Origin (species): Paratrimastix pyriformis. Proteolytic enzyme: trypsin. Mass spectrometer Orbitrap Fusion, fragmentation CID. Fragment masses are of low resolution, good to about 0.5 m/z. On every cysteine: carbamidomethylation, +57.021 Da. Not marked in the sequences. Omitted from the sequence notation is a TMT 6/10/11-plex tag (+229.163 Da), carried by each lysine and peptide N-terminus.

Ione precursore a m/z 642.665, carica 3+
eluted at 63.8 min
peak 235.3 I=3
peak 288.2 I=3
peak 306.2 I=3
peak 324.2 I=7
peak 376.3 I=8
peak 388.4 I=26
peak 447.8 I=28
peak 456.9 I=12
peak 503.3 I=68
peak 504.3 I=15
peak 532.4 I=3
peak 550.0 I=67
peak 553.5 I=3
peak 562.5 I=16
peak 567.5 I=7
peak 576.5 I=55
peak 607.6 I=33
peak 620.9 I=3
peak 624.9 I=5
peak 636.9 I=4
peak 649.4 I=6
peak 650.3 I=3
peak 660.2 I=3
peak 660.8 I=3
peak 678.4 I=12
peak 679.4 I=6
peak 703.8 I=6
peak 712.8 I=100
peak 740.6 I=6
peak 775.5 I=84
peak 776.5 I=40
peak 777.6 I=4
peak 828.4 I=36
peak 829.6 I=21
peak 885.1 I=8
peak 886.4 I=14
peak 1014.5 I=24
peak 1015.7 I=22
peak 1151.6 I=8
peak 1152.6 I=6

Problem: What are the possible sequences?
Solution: TGDPLDGEHPACAK
ID confidence: very high, 99%

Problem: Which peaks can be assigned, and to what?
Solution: 376.3 [y1 +K], 678.4 [y4 +ACA], 775.5 [y5 +P], 388.4 [y5++], 456.9 [y6++ +H], 550.0 [y8++ +GE], 607.6 [y9++ +D], 712.8 [y11++ +PL], 503.3 [b3 +TGD], 828.4 [b6 +PLD], 1014.5 [b8 +GE], 1151.6 [b9 +H], 576.5 [b9++], 624.9 [b10++ +P], 740.6 [b12++ +AC], 567.5 [b9-H2O++], 636.9 [parent-H2O+++], 504.3 [b3 iso1], 679.4 [y4 iso1], 776.5 [y5 iso1], 829.6 [b6 iso1], 1152.6 [b9 iso1]